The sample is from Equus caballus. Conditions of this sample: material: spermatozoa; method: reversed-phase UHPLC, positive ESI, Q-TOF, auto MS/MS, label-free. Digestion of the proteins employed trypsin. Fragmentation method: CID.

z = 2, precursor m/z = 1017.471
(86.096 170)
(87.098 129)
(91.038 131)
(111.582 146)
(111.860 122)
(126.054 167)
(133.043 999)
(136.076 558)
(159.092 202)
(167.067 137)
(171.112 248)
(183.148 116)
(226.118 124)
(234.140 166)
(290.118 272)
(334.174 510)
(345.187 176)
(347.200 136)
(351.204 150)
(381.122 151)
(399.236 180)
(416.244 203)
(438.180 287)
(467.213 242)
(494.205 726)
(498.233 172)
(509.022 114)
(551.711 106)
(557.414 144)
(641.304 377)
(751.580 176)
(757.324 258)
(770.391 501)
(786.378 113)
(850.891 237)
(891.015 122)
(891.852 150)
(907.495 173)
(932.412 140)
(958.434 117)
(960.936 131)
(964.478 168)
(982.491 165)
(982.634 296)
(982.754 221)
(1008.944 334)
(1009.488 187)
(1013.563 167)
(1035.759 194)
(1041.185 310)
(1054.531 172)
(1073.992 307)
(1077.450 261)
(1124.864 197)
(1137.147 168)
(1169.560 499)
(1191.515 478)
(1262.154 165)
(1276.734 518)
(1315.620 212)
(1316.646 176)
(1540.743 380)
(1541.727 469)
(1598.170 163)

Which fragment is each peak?
imm. L/I at 86.096 | imm. C(cam) at 133.043 | imm. Y at 136.076 | b2 at 171.112 | b3 at 334.174 | y3 at 347.200 | int. GYC[+57.0215] at 381.122 | b4 at 494.205 | y5 at 641.304 | y14^2 at 850.891 | y15^2 at 932.412 | y16^2 at 960.936 | y8-H2O at 964.478 | y8 at 982.491 | precursor-NH3^2 at 1008.944 | y11 at 1315.620 | y13 at 1540.743

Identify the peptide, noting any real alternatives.
IGYC[+57.0215]PQFDALLDYMTAR (99%)

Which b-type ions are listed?
b2, b3 and b4.

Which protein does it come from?
ATP binding cassette subfamily A member 14 (ABCA14, F6UX18), residues 1395 to 1411.

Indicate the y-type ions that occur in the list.
y3, y5, y8, y11, y13, y14, y15 and y16.

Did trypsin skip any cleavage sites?
There are none.